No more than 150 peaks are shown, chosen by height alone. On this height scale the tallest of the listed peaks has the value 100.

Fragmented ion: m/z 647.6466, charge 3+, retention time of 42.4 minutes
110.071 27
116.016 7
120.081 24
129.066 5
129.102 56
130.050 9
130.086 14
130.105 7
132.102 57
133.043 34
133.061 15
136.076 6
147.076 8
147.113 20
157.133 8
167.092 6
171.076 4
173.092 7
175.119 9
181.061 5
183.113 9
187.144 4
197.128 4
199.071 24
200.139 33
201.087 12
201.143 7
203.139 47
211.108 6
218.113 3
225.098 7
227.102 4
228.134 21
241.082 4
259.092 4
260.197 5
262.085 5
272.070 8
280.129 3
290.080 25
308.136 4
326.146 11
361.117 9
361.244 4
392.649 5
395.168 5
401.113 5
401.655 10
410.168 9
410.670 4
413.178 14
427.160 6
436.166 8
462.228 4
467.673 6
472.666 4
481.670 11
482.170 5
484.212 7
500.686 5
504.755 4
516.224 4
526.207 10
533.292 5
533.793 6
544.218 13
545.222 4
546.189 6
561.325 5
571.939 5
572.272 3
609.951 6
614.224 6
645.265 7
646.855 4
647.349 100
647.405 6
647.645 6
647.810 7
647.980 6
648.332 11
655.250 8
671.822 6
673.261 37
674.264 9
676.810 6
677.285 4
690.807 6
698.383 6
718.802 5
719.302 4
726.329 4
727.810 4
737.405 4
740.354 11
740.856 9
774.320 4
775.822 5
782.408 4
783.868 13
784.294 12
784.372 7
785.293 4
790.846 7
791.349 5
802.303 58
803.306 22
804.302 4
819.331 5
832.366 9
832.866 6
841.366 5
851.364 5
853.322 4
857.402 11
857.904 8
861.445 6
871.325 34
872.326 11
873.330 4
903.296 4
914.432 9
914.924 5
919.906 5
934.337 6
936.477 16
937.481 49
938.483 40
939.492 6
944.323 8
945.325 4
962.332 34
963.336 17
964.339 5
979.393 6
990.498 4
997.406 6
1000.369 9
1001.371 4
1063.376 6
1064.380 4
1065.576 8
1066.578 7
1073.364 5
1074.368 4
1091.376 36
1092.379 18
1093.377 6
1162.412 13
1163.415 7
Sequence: LNFSHGTH(cam)EYHAETIK
Est. probability: 0.60
Other possibilities: LNFSH(cam)GTHEYHAETIK (confidence 0.05); LNFSHGTHE(cam)YHAETIK (confidence 0.05); anything else (confidence 0.30)
Annotated peaks, taking the likeliest candidate: 110.071 immonium H | 120.081 immonium F | 129.102 y1-H2O | 130.086 y1-NH3 | 130.105 y1-H2O isotope | 136.076 immonium Y | 147.113 y1 | 200.139 a2 | 201.143 a2 isotope | 211.108 b2-NH3 | 228.134 b2 | 260.197 y2 | 361.244 y3 | 561.325 y5 | 571.939 y14+++ | 572.272 y14+++ isotope | 609.951 y15+++ | 647.645 precursor+++ | 647.980 precursor+++ isotope | 671.822 y11++ | 690.807 b11++ | 698.383 y6 | 726.329 b12++ | 740.354 y12++ | 740.856 y12++ isotope | 783.868 y13++ | 784.372 y13++ isotope | 790.846 b13++ | 791.349 b13++ isotope | 832.366 b14-H2O++ | 832.866 b14-H2O++ isotope | 841.366 b14++ | 857.402 y14++ | 857.904 y14++ isotope | 861.445 y7

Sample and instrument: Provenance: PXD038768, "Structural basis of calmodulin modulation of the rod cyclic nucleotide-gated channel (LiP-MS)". The specimen is from Bos taurus. Experimental condition: material: rod outer segment membranes. Proteins were digested with trypsin. Run on Orbitrap Exploris 480, fragmented with HCD.